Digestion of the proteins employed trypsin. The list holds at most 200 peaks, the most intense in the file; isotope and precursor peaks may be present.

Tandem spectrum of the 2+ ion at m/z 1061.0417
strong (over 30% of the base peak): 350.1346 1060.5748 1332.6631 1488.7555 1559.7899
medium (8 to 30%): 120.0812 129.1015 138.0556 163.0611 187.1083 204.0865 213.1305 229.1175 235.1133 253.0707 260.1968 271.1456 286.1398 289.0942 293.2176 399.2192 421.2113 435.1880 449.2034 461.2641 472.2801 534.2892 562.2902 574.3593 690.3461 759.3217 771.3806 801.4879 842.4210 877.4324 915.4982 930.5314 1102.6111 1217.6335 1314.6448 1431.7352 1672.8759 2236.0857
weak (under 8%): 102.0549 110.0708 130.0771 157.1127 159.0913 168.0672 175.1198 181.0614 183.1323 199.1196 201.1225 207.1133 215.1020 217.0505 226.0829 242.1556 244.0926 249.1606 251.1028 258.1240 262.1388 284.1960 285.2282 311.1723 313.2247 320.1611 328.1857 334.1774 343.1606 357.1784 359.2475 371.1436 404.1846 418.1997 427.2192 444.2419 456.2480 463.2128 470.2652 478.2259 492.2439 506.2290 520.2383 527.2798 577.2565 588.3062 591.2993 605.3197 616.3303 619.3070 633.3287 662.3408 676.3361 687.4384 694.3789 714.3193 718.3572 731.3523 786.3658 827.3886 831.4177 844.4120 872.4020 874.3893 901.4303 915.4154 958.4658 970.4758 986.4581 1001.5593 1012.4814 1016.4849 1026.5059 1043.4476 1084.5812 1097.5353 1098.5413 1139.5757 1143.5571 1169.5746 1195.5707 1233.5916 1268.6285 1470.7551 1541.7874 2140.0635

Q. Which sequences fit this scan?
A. YADVLAGVN[Deamidated]DTAENLINSIK (0.99)

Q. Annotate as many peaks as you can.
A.
260.1968,y_2
574.3593,y_5
687.4384,y_6
801.4879,y_7
930.5314,y_8
1001.5593,y_9
1102.6111,y_10
1217.6335,y_11
1332.6631,y_12
1431.7352,y_13
1488.7555,y_14
1559.7899,y_15
1672.8759,y_16
350.1346,b_3
449.2034,b_4
562.2902,b_5
633.3287,b_6
690.3461,b_7
129.1015,y_1-H2O
444.2419,y_4-NH3
1314.6448,y_12-H2O
1470.7551,y_14-H2O
1541.7874,y_15-H2O
207.1133,a_2
421.2113,a_4
534.2892,a_5
187.1083,internal DV-CO
201.1225,internal SI
215.1020,internal DV
226.0829,internal EN-H2O
244.0926,internal EN
284.1960,internal VLA
286.1398,internal ADV
328.1857,internal DVL
343.1606,internal AGVN[Deamidated]
357.1784,internal ENL
102.0549,imm(E)

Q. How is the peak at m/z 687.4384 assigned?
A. m/z 687.4384 is assigned as y_6, that is, the last 6 residues (LINSIK), charge 1+.

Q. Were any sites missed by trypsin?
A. No missed cleavages.

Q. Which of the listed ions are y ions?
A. y2, y5, y6, y7, y8, y9, y10, y11, y12, y13, y14, y15 and y16.